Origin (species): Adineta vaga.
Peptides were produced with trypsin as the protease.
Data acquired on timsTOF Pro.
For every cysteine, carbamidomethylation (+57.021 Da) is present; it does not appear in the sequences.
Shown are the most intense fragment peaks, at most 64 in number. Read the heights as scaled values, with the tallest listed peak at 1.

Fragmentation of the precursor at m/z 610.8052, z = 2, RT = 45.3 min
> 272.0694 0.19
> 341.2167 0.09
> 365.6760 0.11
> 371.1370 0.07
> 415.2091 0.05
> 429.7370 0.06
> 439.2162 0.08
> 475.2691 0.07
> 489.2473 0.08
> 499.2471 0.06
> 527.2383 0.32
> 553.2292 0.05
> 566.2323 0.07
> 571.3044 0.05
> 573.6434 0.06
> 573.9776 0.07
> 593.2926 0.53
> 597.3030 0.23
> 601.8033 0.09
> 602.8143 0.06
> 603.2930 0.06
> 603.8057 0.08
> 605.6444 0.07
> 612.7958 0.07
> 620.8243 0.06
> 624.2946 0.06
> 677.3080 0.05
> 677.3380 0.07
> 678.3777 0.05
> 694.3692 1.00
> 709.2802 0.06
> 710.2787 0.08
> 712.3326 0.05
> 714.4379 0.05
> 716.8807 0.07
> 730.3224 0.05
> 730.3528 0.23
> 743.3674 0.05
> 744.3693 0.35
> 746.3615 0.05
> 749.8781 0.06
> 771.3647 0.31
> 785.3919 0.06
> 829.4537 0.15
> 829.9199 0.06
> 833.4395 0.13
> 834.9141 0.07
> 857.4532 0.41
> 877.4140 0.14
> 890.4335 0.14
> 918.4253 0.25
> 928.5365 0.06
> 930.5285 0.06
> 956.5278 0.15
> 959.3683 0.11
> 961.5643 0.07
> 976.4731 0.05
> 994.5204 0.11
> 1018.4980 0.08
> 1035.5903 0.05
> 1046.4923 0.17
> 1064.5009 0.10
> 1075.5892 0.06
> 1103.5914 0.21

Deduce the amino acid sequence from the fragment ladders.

Converting the precursor at m/z 610.8052 (2+) to neutral mass gives 1219.596 Da.

b series, reading in from the N-terminus, initial value a proton (1.007):
b? 272.0694: +271.0621 = a gap, not read here
b? 371.1370: +99.0676 = V
b? 527.2383: +156.1013 = R
b? 624.2946: +97.0563 = P
b? 771.3647: +147.0701 = F
b? 918.4253: +147.0606 = F
b? 1046.4923: +128.0670 = Q
Spacing between the final b ion and MH+ minus water: 156.10 = R

The steps fix (271.0621 Da)VRPFFQR, where a mass stands for residues that they leave open.

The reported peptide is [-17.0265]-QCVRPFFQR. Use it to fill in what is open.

271.0621 = [-17.0265]-QC[+57.0215] (calculated 271.063)
Total: 1219.592 Da calculated, 1219.596 Da from the precursor.

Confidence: secure
What each peak is: b2 (272.0694), b3 (371.1370), y7 2+ (475.2691), a4 (499.2471), b4 (527.2383), y4 (597.3030), precursor-H2O 2+ (601.8033), b5 (624.2946), y5-NH3 (677.3380), y5 (694.3692), a6 (743.3674), b6 (771.3647), y6-NH3 (833.4395), a7 (890.4335), b7 (918.4253), b8 (1046.4923)